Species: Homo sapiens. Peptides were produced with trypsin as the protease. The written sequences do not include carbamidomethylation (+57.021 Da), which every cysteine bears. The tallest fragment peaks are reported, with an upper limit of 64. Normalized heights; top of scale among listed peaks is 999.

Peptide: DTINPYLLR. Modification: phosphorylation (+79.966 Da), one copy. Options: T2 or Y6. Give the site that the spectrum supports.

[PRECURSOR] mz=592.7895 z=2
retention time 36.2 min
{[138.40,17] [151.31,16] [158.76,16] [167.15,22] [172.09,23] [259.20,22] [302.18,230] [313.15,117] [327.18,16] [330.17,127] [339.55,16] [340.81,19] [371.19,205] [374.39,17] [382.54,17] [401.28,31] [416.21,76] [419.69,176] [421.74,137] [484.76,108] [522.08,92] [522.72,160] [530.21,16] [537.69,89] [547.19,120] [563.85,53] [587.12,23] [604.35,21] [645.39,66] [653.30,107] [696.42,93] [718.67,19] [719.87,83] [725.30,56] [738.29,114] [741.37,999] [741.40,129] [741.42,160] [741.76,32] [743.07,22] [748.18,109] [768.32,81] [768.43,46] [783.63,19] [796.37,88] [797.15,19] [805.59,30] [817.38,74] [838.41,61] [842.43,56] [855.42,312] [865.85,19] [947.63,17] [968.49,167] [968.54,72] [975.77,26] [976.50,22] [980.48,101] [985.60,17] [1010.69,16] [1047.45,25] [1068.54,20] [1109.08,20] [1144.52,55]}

site: Y6 | peptide: DTINPY(ph)LLR. Placement on Y6 fits y5 2+ at 371.19, y5 at 741.37 and y6 at 855.42; placement on T2 does not.

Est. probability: 0.90
Fragment assignments: 330.17 [b3], 371.19 [y5 2+], 401.28 [y3], 419.69 [y6-NH3 2+], 484.76 [y7 2+], 741.37 [y5], 855.42 [y6], 968.49 [y7]